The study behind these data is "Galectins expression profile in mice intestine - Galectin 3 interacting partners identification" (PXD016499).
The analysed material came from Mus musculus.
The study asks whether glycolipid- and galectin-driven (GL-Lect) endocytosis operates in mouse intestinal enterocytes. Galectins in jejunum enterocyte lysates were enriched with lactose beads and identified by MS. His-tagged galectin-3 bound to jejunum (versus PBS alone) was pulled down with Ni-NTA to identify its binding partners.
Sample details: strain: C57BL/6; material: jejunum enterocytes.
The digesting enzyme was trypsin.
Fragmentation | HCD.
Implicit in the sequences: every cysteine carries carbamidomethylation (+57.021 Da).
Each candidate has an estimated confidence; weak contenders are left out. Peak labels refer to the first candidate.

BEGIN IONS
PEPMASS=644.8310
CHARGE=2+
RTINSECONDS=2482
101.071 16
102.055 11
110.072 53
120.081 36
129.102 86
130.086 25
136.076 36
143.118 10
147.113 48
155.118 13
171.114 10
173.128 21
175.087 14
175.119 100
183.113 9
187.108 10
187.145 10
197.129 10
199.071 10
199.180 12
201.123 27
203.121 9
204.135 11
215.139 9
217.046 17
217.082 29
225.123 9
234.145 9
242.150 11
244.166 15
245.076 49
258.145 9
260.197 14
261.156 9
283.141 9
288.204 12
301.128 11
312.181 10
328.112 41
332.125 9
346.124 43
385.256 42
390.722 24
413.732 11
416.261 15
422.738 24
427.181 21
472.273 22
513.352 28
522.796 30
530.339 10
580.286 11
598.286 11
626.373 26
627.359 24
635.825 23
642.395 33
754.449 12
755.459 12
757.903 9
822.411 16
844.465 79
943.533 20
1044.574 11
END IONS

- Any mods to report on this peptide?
  Yes, it has oxidation on W5.

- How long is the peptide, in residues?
  Number of residues: 10.

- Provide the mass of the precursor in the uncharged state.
  The value is 1287.647 Da, the product of (m/z − 1.00728) and 2.

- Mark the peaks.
  y1 +R 175.119 | y2 +L 288.204 | y3 +P 385.256 | y4 +K 513.352 | y5 +E 642.395 | y6 +W[Oxidation] 844.465 | y6 2+ 422.738 | y7 +V 943.533 | y7 2+ 472.273 | y8 +T 1044.574 | y8 2+ 522.796 | b2 +DE 245.076 | b3 +T 346.124 | y6-H2O 2+ 413.732 | b3-H2O 328.112 | b4-H2O 427.181 | a2 217.082 | precursor-H2O 2+ 635.825 | internal TV-CO 173.128 | internal TV-H2O 183.113 | internal TV 201.123 | internal EK 258.145 | internal W[Oxidation]E 332.125 | imm. E 102.055

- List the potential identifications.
  DETVW[Oxidation]EKPLR
Conf.: very likely, 90%

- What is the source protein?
  Cytochrome P450 2D11 (Cyp2d11, P24457), residues 408 to 417; the same sequence is also encoded elsewhere (other genes: 4).

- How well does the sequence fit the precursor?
  Against the calculated m/z of 644.8302, the error is +1.2 ppm.

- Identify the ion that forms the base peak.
  The signal at m/z 175.119 corresponds to y1, namely the last residue (R), charge 1+.